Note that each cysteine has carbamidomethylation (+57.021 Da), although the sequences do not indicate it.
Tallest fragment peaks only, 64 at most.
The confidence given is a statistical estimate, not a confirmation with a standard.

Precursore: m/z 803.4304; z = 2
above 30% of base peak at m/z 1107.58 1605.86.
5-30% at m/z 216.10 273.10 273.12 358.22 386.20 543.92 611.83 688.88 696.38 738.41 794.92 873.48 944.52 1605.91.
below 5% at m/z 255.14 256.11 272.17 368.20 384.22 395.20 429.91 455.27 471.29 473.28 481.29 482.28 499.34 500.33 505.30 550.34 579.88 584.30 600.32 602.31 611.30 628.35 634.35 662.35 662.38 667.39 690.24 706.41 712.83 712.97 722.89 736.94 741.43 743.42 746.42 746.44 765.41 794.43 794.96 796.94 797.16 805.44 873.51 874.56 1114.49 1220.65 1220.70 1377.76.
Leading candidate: NTGLIYANEMKVPR
Match probability: 70%
Lower-ranked matches: NTGIIYANEMKVPR (30%)
Observed mass: 1604.846 Da
Matched peaks (first sequence):
216.10 b2
255.14 y2-NH3
272.17 y2
273.12 b3
368.20 b4-H2O
386.20 b4
499.34 y4
602.31 y10-NH3^2
634.35 a6
662.35 b6
746.42 y13^2
794.43 precursor-H2O^2
794.92 precursor-NH3^2
873.48 y7
1107.58 y9
1220.65 y10

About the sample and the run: organism=Arabidopsis thaliana. The sample: material: seedlings; time: 10 days; extract: anti-GFP immunoprecipitation. Enzyme used for proteolysis: trypsin. Fragment spectra were generated by CID and measured on timsTOF Pro.